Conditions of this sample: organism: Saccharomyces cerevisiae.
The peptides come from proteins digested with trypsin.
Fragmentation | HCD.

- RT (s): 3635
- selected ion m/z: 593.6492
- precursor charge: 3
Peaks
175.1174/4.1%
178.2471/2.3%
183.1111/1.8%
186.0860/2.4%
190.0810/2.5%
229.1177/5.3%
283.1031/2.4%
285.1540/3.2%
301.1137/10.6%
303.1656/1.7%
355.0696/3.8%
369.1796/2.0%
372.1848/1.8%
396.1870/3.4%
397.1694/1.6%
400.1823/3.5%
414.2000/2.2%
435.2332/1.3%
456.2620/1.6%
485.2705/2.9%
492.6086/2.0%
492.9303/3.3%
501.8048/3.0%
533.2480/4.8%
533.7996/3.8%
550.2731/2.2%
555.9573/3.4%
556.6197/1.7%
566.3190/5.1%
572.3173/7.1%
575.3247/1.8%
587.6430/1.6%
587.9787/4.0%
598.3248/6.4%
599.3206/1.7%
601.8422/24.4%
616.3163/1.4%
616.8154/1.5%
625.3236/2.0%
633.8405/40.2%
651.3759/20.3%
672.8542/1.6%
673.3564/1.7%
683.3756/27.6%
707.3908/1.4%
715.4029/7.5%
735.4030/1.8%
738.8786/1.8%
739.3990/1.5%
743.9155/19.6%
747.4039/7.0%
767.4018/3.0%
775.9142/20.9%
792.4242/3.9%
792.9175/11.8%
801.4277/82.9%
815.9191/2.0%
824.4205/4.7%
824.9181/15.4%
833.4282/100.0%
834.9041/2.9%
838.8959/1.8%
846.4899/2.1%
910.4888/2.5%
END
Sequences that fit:
1. IN[+0.9840]GQVAERPQHLIM[+15.9949]R (prob. 99%)
Theoretical neutral mass: 1777.9257 Da
Mass error: +0.0 ppm
Intensity explained: 87%
Bonds covered: 11 of 14
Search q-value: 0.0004
Neutral mass: 1777.926 Da
Residues whose order the peaks leave open: P9-H11, I13-M14
Annotated peaks: 175.1174: y1, 186.0860: internal GQ, 229.1177: b2, 285.1540: internal GQV, 301.1137: internal N[+0.9840]GQ, 396.1870: b4-H2O, 397.1694: b4-NH3, 400.1823: internal N[+0.9840]GQV, 414.2000: b4, 435.2332: y3, 501.8048: y8-CH4SO^2, 533.7996: y8^2, 555.9573: y14^3, 566.3190: y9-CH4SO^2, 572.3173: parent-CH4SO^3, 587.6430: parent-H2O^3, 587.9787: parent-NH3^3, 598.3248: y9^2, 601.8422: y10-CH4SO^2, 616.3163: b11^2, 616.8154: b11^2+i, 625.3236: y10-NH3^2, 633.8405: y10^2, 651.3759: y11-CH4SO^2, 672.8542: b12^2, 673.3564: b12^2+i, 683.3756: y11^2, 715.4029: y12-CH4SO^2, 743.9155: y13-CH4SO^2, 747.4039: y12^2, 767.4018: y13-NH3^2, 775.9142: y13^2, 801.4277: y14-CH4SO^2, 824.4205: y14-H2O^2, 824.9181: y14-NH3^2, 833.4282: y14^2, 846.4899: y7-CH4SO, 910.4888: y7